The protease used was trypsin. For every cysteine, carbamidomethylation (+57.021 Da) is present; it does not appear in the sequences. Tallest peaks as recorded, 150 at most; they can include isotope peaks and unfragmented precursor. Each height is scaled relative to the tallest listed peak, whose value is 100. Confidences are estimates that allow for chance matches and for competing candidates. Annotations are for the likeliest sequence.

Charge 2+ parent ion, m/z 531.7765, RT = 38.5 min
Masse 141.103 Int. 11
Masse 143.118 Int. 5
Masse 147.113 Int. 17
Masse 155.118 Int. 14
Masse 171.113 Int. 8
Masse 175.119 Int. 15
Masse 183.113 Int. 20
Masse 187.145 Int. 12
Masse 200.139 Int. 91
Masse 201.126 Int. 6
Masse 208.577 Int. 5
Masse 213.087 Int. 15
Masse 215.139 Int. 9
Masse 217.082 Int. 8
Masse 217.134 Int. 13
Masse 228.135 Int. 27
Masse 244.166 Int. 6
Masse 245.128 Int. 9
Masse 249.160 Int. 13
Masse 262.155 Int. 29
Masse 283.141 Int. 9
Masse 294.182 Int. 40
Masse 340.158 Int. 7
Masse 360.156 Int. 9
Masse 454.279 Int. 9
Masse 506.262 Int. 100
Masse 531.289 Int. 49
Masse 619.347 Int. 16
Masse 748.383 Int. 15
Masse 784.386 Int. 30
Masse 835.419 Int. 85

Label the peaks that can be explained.
y1 = 147.113 | y2 = 294.182 | y4 = 506.262 | y5 = 619.347 | y6 = 748.383 | y7 = 835.419 | b2 = 228.135 | a2 = 200.139 | int. LS-H2O = 183.113 | int. LS = 201.126 | int. PD = 213.087 | int. SE = 217.082 | int. PDF = 360.156

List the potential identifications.
NLSEIPDFK
Est. probability: 99%

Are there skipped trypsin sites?
No.

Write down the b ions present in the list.
b2.

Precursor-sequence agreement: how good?
We calculate m/z 531.7769, so the error is -0.8 ppm.